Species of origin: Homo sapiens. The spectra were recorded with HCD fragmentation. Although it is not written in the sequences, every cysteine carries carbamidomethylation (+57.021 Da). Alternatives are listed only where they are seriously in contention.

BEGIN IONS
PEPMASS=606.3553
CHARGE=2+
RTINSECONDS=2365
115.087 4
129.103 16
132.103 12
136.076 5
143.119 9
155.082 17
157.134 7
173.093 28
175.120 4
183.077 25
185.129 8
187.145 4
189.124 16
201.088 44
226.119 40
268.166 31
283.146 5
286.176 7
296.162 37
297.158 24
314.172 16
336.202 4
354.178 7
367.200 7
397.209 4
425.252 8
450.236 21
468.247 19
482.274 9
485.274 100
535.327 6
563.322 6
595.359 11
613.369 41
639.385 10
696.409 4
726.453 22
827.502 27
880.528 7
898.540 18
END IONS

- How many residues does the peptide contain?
  12 amino acid residues.

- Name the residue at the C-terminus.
  L/I, leucine or isoleucine.

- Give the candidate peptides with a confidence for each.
  EALATLKPQAGL
Chance of being right: 99%

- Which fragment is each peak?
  {"y1": 132.10, "y2": 189.12, "y5": 485.27, "y6": 613.37, "y7": 726.45, "y8": 827.50, "y9": 898.54, "b2": 201.09, "b3": 314.17, "y9-18": 880.53, "b2-18": 183.08, "b3-18": 296.16, "b4-18": 367.20, "b5-18": 468.25, "a2": 173.09, "a3": 286.18, "internal AL-28": 157.13, "internal AL": 185.13, "internal PQ": 226.12, "internal PQA": 297.16, "internal PQAG": 354.18, "internal KPQA": 425.25}

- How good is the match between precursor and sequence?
  From the calculated m/z, 606.3533, an error of +3.2 ppm follows.

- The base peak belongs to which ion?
  The peak at m/z 485.274 comes from y5, that is, the last 5 residues (PQAGL), charge 1+.

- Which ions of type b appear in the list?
  b2 and b3.

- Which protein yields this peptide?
  Pre-mRNA-processing factor 19 (PRPF19, Q9UMS4), residues 129 to 140.